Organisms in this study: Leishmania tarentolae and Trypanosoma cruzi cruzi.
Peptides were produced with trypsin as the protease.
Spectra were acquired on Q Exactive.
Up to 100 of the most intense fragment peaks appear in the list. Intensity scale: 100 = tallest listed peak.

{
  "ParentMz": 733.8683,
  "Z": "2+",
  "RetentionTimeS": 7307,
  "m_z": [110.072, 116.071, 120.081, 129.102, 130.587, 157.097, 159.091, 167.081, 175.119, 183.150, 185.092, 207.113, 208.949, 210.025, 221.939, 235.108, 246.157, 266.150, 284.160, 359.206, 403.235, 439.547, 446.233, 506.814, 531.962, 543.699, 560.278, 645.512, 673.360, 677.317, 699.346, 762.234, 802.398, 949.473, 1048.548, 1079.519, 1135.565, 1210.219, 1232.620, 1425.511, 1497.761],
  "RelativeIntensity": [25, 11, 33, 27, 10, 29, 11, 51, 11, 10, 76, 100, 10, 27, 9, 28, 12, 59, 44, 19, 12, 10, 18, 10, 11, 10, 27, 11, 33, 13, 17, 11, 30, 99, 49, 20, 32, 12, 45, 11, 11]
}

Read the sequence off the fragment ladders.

With a charge of 2+, the precursor at m/z 733.8683 amounts to 1465.722 Da as a neutral molecule.

y series from the C-terminal end, starting value H2O + H+ (19.018):
y1 175.119: +156.101 = R
y3 359.206: +184.087 = a gap that could be P + S
y4 446.233: +87.027 = S
y5 560.278: +114.045 = N
y6 673.360: +113.082 = L/I
y7 802.398: +129.038 = E
y8 949.473: +147.075 = F
y9 1048.548: +99.075 = V
y10 1135.565: +87.017 = S
y11 1232.620: +97.055 = P
Last y -> MH+ (whole peptide): 234.11 = a gap that could be A + Y, or F + S, or H + P

So far the sequence reads (234.11 Da)PSVFELNS(184.087 Da)R, with masses in place of the unread parts. Each L may be isoleucine.

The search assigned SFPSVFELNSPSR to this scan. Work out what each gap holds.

SF weighs 234.100, for the gap of 234.11.
PS weighs 184.085, for the gap of 184.087.
Whole peptide: calculated 1465.720 Da, measured 1465.722.

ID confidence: 99%
Interpreted peaks:
175.119,y1+ +R
359.206,y3+ +PS
446.233,y4+ +S
560.278,y5+ +N
673.360,y6+ +L
802.398,y7+ +E
949.473,y8+ +F
1048.548,y9+ +V
1135.565,y10+ +S
1232.620,y11+ +P
235.108,b2+ +SF
207.113,a2+
157.097,int PS-CO
167.081,int PS-H2O
185.092,int PS
266.150,int PSV-H2O
284.160,int PSV
120.081,imm. F